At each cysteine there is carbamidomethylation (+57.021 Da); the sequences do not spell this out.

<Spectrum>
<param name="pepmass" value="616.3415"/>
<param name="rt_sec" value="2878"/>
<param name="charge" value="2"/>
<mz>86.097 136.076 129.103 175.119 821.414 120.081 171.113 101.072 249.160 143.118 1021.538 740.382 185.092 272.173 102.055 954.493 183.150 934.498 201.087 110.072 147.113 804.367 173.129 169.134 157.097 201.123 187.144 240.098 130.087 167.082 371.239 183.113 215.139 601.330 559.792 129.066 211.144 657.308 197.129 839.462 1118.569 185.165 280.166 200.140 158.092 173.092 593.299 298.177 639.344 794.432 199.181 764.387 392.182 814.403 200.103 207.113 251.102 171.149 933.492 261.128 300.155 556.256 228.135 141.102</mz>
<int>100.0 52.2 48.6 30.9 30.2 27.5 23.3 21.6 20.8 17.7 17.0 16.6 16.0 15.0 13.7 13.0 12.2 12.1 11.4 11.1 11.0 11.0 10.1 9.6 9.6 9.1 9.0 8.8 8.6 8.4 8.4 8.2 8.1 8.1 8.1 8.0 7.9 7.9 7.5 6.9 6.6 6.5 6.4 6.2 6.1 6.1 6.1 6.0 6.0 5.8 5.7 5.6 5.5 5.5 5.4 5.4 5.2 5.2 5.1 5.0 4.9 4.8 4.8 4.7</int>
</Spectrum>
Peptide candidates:
#1 IPSIGYTEPVR - 0.99
Calculated monoisotopic mass: 1230.6608 Da | Error: +6.2 ppm | Bond coverage: 8 of 10 | Protein match: HECT-type E3 ubiquitin transferase (PANT1444_LOCUS21541, A0A7S0NG53) | Position in protein: 221-231 | Precursor neutral mass: 1230.668 Da | Residues the ladder does not order: T7-E8, P9-V10
Peak annotations:
86.097: immonium L/I
102.055: immonium E
136.076: immonium Y
158.092: y1-NH3
175.119: y1
183.150: a2
211.144: b2
280.166: b3-H2O
298.177: b3
371.239: y3
559.792: y10^2
601.330: y5
764.387: y6
821.414: y7
934.498: y8
1021.538: y9
1118.569: y10

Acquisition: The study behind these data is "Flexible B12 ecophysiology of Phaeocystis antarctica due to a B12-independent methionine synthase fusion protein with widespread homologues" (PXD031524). This one is from Phaeocystis antarctica. The study examines how the Antarctic haptophyte Phaeocystis antarctica responds to a matrix of iron and vitamin B12 conditions, testing whether it requires B12. Cultures were analysed by label-free shotgun proteomics with proteogenomics, which detected a B12-independent methionine synthase fusion protein (MetE-fusion). Protein cleavage by trypsin. Spectrometer: Q Exactive.